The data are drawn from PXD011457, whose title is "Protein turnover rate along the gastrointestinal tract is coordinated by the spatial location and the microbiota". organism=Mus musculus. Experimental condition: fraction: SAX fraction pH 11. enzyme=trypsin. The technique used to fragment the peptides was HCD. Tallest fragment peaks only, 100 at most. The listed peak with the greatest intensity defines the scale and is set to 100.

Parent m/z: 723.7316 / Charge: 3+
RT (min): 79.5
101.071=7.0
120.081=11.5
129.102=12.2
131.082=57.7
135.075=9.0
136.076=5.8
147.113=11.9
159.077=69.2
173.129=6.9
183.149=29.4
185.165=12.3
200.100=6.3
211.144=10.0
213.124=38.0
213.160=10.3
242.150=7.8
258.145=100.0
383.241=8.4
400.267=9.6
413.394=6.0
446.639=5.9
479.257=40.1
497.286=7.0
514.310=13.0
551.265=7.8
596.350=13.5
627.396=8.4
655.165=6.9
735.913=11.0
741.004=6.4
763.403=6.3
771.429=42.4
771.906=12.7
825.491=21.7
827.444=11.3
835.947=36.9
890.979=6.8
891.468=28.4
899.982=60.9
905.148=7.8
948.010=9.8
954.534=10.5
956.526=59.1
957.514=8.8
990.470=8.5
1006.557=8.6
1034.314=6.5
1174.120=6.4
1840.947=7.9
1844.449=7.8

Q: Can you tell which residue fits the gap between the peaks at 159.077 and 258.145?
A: The match is valine (V): gap 99.068, residue mass 99.068.

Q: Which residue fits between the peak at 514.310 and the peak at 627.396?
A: The gap is 113.086, which matches leucine or isoleucine (L/I), residue mass 113.084.

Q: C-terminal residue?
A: Lysine, i.e. K.

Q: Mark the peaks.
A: b3 258.145; b2 159.077; y15(2+) 899.982; y16(2+) 956.526; a2 131.082; y13(2+) 771.429; y14(2+) 835.947; int(PI-28) 183.149; y15-17(2+) 891.468; y7 825.491; y4 514.310; b14(2+) 771.906; int(VL-28) 185.165; y1-18 129.102; y1 147.113; Imm-F 120.081; y14-17(2+) 827.444; y12(2+) 735.913; b9 954.534; int(VL) 213.160; int(PI) 211.144; y16-17(2+) 948.010; y3 400.267; y3-17 383.241; y5 627.396; int(LQ) 242.150; y4-17 497.286; Imm-Q 101.071; y15-18(2+) 890.979

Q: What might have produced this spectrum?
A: SAVLQEARVFNETPINPRK
Chance of being right: 0.99

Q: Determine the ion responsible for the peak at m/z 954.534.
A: Assignment for m/z 954.534: b9, i.e. the first 9 residues (SAVLQEARV), charge 1+.

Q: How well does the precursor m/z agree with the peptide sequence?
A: Using the theoretical m/z of 723.7307, one obtains an error of +1.3 ppm.